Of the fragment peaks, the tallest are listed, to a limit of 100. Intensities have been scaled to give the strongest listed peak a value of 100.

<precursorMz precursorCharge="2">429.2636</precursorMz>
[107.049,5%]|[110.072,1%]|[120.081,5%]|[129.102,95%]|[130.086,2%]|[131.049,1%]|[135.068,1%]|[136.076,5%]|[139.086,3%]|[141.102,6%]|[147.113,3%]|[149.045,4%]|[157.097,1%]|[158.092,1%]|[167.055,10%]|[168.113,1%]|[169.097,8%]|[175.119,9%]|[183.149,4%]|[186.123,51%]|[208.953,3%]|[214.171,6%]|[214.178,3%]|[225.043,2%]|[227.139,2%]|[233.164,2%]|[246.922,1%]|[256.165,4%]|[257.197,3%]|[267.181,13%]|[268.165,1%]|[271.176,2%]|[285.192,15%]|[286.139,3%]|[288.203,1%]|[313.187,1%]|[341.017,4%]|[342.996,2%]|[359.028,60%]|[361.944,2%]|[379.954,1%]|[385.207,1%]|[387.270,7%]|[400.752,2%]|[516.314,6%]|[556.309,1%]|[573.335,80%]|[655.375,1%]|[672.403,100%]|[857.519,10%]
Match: GKVGEVLR 0.99
Modified residues: none | Molecular formula: C37H68N12O11 | Calculated monoisotopic mass: 856.5131 Da | Precursor mass error: -0.5 ppm | Share of listed intensity explained: 74% | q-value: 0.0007 | Protein's organism: Synechocystis sp.
Ion assignments: VG-CO internal (129.102) | VG internal (157.097) | y1-NH3 (158.092) | b2-H2O (168.113) | b2-NH3 (169.097) | y1 (175.119) | b2 (186.123) | a3 (257.197) | b3-H2O (267.181) | b3-NH3 (268.165) | y2-NH3 (271.176) | b3 (285.192) | VGE internal (286.139) | y2 (288.203) | VGEV internal (385.207) | y3 (387.270) | y7^2 (400.752) | y4 (516.314) | y5-NH3 (556.309) | y5 (573.335) | y6-NH3 (655.375) | y6 (672.403) | precursor (857.519)

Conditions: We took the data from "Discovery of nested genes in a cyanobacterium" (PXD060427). Sampled organism(s): Synechocystis sp. PCC 6803. Conditions of this sample: strain: PCC 6803 wild type; material: cells; genotype: wild type carrying rhamnose-inducible FLAG-tagged protein plasmid; medium: CD medium, high-density cultivation; time: 24 h after rhamnose induction; extract: anti-FLAG co-immunoprecipitation eluate. The proteins were cleaved with trypsin. Spectra from Q Exactive HF. Where isotope peaks gave a fragment's charge, it was converted to its singly charged m/z.